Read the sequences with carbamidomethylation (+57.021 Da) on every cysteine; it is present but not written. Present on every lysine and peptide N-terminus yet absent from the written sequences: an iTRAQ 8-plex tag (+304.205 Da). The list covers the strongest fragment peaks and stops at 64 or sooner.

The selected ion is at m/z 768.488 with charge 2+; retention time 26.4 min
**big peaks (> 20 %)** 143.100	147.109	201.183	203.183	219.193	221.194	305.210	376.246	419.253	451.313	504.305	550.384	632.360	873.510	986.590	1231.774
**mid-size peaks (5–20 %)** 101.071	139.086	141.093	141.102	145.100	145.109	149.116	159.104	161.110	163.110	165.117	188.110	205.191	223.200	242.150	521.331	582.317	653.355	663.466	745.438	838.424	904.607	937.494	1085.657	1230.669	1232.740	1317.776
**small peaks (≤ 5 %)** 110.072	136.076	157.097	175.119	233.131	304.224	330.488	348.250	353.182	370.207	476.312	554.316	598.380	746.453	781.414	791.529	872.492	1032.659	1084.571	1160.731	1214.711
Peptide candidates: {"AQQLQIVK": 0.99}
Mods: only the fixed ones | Monoisotopic mass: 1534.9656 Da | Intensity explained: 35% | Neutral mass: 1534.961 Da | Stretches of unproven order: none
Ions assigned: [(101.07, "Imm-Q"), (305.21, "whole tag"), (348.25, "a1+"), (370.21, "int. QQL"), (376.25, "b1+"), (451.31, "y1+"), (476.31, "a2+"), (504.31, "b2+"), (550.38, "y2+"), (632.36, "b3+"), (663.47, "y3+"), (745.44, "b4+"), (791.53, "y4+"), (873.51, "b5+"), (904.61, "y5+"), (986.59, "b6+"), (1032.66, "y6+"), (1085.66, "b7+"), (1160.73, "y7+")]

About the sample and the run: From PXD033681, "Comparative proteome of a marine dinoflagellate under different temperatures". Species: Prorocentrum donghaiense. Trizol protein extraction, reduction/alkylation, trypsin digestion, C18 desalting, iTRAQ 8-plex labelling, high-pH reversed-phase fractionation, nano-LC-MS/MS on a Q Exactive. Conditions of this sample: material: cells; medium: K medium in filtered seawater (30 psu); itraq mix: 19, 22, 25 and 28 °C, two biological replicates each. Digestion enzyme: trypsin. The mass spectrometer used was Q Exactive, with HCD as the fragmentation method.